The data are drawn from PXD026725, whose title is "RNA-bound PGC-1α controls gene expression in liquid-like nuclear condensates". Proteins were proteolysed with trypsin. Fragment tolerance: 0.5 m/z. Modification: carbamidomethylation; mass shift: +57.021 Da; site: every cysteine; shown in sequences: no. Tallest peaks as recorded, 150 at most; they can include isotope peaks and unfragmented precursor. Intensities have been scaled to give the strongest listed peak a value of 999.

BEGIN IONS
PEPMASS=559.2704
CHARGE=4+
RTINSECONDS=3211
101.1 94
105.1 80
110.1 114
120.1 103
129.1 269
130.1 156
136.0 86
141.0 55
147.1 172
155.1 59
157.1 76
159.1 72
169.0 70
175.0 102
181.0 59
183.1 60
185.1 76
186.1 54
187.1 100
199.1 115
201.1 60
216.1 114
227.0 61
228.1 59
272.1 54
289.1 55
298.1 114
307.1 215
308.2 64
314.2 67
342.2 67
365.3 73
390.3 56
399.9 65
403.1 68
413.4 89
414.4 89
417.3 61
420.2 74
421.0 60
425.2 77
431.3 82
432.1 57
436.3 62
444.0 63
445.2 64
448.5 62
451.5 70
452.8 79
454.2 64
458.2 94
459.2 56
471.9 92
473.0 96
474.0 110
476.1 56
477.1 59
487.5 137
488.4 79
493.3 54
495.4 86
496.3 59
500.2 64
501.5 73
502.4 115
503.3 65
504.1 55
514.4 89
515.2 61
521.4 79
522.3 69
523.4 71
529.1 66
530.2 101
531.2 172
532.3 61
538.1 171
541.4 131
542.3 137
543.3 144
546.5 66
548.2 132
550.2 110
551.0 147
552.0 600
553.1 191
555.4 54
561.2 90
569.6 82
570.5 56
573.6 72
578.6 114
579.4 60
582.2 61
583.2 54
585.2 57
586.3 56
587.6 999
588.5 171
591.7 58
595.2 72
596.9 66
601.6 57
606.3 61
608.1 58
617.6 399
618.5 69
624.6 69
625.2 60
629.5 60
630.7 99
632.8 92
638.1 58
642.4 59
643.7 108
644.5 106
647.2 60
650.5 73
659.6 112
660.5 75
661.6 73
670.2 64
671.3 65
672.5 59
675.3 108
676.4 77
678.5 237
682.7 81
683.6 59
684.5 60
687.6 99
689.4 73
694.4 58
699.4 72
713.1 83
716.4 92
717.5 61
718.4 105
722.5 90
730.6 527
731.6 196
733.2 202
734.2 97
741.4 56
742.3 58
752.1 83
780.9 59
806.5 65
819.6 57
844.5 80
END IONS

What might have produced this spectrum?
CHQRFPFEALSQGQQLCK (0.99)

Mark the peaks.
  147.1 y_1+
  307.1 y_2+
  420.2 y_3+
  548.2 y_4+
  733.2 y_6+
  298.1 b_2+
  582.2 b_4+
  487.5 b_7++
  552.0 b_8++
  587.6 b_9++
  643.7 b_10++
  687.6 b_11++
  129.1 y_1-H2O+
  530.2 y_4-H2O+
  531.2 y_9++ or y_4-NH3+
  110.1 imm(H)
  120.1 imm(F)
  734.2 y_6+ isotope